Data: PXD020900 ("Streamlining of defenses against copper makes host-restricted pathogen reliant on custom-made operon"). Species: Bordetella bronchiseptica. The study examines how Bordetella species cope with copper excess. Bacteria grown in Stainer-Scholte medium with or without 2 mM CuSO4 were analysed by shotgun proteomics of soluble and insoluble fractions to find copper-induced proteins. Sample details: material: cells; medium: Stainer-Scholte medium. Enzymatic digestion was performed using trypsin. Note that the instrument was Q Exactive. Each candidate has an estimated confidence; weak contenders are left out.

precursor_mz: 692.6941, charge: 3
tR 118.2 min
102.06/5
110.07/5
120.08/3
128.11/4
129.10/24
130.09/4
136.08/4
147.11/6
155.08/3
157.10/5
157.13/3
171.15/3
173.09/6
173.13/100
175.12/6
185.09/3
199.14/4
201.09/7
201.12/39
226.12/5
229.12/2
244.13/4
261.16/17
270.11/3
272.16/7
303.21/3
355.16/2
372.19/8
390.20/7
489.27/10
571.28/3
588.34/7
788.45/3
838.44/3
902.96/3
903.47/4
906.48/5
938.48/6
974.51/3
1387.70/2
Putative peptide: SLAESM(ox)RPTLGETVVVENK
Chance of being right: 99%
Not ruled out: -
Monoisotopic mass: 2075.0569 Da; Error: +1.7 ppm; Explained intensity: 86%; Backbone bonds with an ion: 10 of 18; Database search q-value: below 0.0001; Protein match: Tripartite tricarboxylate transporter family receptor (L490_3794, A0ABR4RB56); Residues: 50-68; Species: Bordetella bronchiseptica; Order taken from the database: S1-L2, S5-L10, G11-E12, T13-V14
Fragment annotation:
mz,ion
173.13,a2
201.12,b2
129.10,y1-H2O
261.16,y2
489.27,y4
372.19,y3-H2O
588.34,y5
390.20,y3
272.16,b3
201.09,internal-AE
173.09,internal-AE-CO
147.11,y1
938.48,y17++
102.06,immonium E
906.48,y17-CH4SO++
199.14,internal-VV
130.09,y1-NH3
244.13,y2-NH3
903.47,y16++ M+1
838.44,y15++
974.51,y9
171.15,internal-VV-CO
788.45,y7
902.96,y16++
571.28,b11-H2O++
229.12,internal-VE